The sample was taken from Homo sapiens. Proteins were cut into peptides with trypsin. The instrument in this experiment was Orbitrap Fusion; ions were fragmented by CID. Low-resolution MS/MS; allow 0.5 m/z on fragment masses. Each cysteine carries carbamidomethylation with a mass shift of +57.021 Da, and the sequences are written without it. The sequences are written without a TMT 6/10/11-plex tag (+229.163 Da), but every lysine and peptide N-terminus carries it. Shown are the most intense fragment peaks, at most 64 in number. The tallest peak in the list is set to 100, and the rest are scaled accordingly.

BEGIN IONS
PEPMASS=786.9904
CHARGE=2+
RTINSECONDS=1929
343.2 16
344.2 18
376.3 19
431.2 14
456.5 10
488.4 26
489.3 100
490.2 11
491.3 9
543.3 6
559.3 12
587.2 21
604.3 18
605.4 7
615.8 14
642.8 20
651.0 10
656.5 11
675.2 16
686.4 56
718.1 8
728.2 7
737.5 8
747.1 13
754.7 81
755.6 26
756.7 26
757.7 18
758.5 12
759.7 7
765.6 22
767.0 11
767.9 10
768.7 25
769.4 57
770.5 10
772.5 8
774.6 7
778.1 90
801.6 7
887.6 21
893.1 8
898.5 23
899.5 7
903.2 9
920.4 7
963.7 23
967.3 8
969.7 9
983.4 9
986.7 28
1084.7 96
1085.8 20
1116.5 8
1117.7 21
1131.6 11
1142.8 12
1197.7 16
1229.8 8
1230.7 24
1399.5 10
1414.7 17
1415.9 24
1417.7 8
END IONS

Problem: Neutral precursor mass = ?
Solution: Computed: 1571.966 Da. Method: (m/z − 1.00728) × 2.

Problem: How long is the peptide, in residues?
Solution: Length: 11 residues.

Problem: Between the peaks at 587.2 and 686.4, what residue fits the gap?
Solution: The residue matching the gap of 99.2 is valine (V), residue mass 99.1.

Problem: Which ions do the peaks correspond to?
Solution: y2 = 489.3, b9 = 1084.7, parent-H2O^2 = 778.1, b5 = 686.4, y7 = 986.7, b3 = 488.4, b7 = 898.5, b4 = 587.2, y6 = 887.6, y1 = 376.3, b1 = 344.2, y3 = 604.3, y4 = 675.2, b10 = 1197.7, b2 = 431.2, a4 = 559.3, y9 = 1142.8, y2 iso1 = 490.2, b8 or y7-NH3 = 969.7, y10 = 1229.8, b7 iso1 = 899.5, y3 iso1 = 605.4, y8^2 = 543.3

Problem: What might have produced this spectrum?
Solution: NSGVVVLADLK
Chance of being right: 99%
Other contenders: n/a

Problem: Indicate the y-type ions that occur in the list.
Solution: y1, y2, y3, y4, y6, y7, y8, y9 and y10.

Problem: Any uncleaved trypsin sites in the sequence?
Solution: None.